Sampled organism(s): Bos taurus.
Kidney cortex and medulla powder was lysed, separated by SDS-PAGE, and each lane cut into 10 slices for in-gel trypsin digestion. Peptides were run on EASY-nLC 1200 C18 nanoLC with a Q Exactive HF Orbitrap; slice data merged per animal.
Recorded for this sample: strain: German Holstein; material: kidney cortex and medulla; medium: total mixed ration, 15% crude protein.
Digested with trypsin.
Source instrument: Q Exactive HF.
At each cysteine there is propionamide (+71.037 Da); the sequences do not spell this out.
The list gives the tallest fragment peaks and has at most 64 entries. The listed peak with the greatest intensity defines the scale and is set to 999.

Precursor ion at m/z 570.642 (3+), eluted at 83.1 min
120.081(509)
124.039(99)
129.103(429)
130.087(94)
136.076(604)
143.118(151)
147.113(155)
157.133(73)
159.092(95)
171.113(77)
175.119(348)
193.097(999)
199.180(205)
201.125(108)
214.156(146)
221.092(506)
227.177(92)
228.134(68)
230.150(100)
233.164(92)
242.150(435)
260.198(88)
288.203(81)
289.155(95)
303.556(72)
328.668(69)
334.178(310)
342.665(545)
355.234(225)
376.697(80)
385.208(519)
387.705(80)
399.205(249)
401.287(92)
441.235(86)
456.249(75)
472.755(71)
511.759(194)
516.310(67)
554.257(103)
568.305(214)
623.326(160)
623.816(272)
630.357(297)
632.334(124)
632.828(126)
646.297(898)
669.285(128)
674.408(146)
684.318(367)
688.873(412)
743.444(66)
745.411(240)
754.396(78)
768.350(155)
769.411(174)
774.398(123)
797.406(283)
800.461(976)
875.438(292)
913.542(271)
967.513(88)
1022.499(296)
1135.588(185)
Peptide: GYLLQIFTKPMQDR
Probability correct: 99%
Other contenders: none
Mods: none
Theoretical neutral mass: 1708.8971 Da
Bonds covered: 9 of 13
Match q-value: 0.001
Protein match: 4-hydroxyphenylpyruvate dioxygenase (HPD, Q5EA20)
Organism: Bos taurus
What each peak is:
120.081(509) Imm-F
124.039(99) unknown
129.103(429) unknown
130.087(94) unknown
136.076(604) Imm-Y
143.118(151) unknown
147.113(155) unknown
157.133(73) unknown
159.092(95) unknown
171.113(77) unknown
175.119(348) y1
193.097(999) a2
199.180(205) LL-CO internal
201.125(108) unknown
214.156(146) LQ-CO internal
221.092(506) b2
227.177(92) LL internal
228.134(68) unknown
230.150(100) TK internal
233.164(92) unknown
242.150(435) LQ internal
260.198(88) unknown
288.203(81) unknown
289.155(95) unknown
303.556(72) unknown
328.668(69) unknown
334.178(310) b3
342.665(545) unknown
355.234(225) LLQ internal
376.697(80) unknown
385.208(519) unknown
387.705(80) y6(2+)
399.205(249) unknown
401.287(92) unknown
441.235(86) unknown
456.249(75) unknown
472.755(71) unknown
511.759(194) y8(2+)
516.310(67) unknown
554.257(103) unknown
568.305(214) y9(2+)
623.326(160) y10-H2O(2+)
623.816(272) y10-NH3(2+)
630.357(297) unknown
632.334(124) y10(2+)
632.828(126) unknown
646.297(898) y5
669.285(128) unknown
674.408(146) unknown
684.318(367) unknown
688.873(412) y11(2+)
743.444(66) unknown
745.411(240) y12(2+)
754.396(78) unknown
768.350(155) unknown
769.411(174) unknown
774.398(123) y6
797.406(283) unknown
800.461(976) unknown
875.438(292) y7
913.542(271) unknown
967.513(88) unknown
1022.499(296) y8
1135.588(185) y9